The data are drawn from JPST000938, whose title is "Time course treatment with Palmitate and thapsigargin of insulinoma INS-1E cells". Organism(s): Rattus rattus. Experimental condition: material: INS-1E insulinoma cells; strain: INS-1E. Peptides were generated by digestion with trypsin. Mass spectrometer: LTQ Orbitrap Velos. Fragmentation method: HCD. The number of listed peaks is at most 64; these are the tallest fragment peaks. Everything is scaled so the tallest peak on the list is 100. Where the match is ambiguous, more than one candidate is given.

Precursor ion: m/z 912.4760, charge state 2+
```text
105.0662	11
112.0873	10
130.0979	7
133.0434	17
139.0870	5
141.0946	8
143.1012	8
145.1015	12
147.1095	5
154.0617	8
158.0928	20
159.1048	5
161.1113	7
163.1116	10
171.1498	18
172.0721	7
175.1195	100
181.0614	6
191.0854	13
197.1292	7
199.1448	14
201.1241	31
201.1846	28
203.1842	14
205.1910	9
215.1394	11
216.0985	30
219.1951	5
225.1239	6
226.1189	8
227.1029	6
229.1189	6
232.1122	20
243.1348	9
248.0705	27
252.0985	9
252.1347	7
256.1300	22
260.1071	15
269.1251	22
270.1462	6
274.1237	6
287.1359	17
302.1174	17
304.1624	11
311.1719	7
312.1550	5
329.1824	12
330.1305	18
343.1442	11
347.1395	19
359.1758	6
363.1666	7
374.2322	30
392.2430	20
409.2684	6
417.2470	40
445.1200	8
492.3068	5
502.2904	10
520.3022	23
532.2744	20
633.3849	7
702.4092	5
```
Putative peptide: [iTRAQ8plex]-SQLSC[Carbamidomethyl]VVVDDIER [99%]
PTMs: an iTRAQ 8-plex tag on the N-terminus and carbamidomethylation on C5 | Elemental formula: C69[13C]7H130N21[15N]O27S | Error: -1.5 ppm | Protein match: Vesicle-fusing ATPase (Nsf, Q9QUL6) | Position in protein: 595-607 | Precursor neutral mass: 1822.937 Da | Order not fixed by the main ion series: S4-D9
Identified fragments:
Imm-R-NH3: 112.0873
Imm-C(cam): 133.0434
y1-NH3+: 158.0928
y1+: 175.1195
y2-NH3+: 287.1359
y2+: 304.1624
int(QLS-H2O): 311.1719
int(QLS): 329.1824
int(VDD): 330.1305
int(SC[Carbamidomethyl]V): 347.1395
int(C[Carbamidomethyl]VV): 359.1758
b1+: 392.2430
y3+: 417.2470
a2+: 492.3068
b2-H2O+: 502.2904
b2+: 520.3022
y4+: 532.2744
b3+: 633.3849
b4-H2O+: 702.4092